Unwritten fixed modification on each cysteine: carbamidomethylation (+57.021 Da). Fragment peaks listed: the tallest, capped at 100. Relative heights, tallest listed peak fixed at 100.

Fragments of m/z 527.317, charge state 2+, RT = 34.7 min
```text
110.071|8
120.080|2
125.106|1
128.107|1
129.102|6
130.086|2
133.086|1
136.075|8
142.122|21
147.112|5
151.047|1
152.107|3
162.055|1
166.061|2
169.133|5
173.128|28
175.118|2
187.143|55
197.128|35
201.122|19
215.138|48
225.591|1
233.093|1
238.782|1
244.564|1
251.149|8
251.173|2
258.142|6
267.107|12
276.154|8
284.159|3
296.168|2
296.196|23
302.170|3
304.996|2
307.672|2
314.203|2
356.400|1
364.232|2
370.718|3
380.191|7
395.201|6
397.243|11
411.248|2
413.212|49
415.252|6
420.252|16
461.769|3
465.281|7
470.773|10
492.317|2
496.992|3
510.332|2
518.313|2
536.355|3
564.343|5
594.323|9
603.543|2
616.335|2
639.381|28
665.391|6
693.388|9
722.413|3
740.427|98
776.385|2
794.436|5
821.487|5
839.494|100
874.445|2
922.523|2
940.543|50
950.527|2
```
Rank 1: ITVTIIHEK
Estimated probability: 99%
Modifications: none | Molecular formula: C48H84N12O14 | Calculated monoisotopic mass: 1052.6230 Da | Matched intensity: 86% | Source protein: Kinesin-like protein KIF1B (KIF1B, O60333) | Organism: Homo sapiens | Stretches of unproven order: none
Labelled peaks: 110.071 -> immonium H; 129.102 -> y1-H2O; 130.086 -> y1-NH3; 147.112 -> y1; 173.128 -> internal-TV-CO; 187.143 -> a2; 197.128 -> b2-H2O; 201.122 -> internal-TV; 215.138 -> b2; 251.149 -> internal-IH; 258.142 -> y2-H2O; 267.107 -> internal-HE; 276.154 -> y2; 284.159 -> internal-TVT-H2O; 296.196 -> b3-H2O; 302.170 -> internal-TVT; 314.203 -> b3; 364.232 -> internal-IIH; 370.718 -> y6++; 380.191 -> internal-IHE; 395.201 -> y3-H2O; 397.243 -> b4-H2O; 411.248 -> y7-H2O++; 413.212 -> y3; 415.252 -> b4; 420.252 -> y7++; 461.769 -> y8-H2O++; 465.281 -> internal-TIIH; 470.773 -> y8++; 510.332 -> b5-H2O; 518.313 -> precursor-H2O++; 639.381 -> y5; 722.413 -> y6-H2O; 740.427 -> y6; 821.487 -> y7-H2O; 839.494 -> y7; 922.523 -> y8-H2O; 940.543 -> y8

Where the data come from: organism=Homo sapiens. The proteins were cleaved with trypsin. Fragmented using HCD.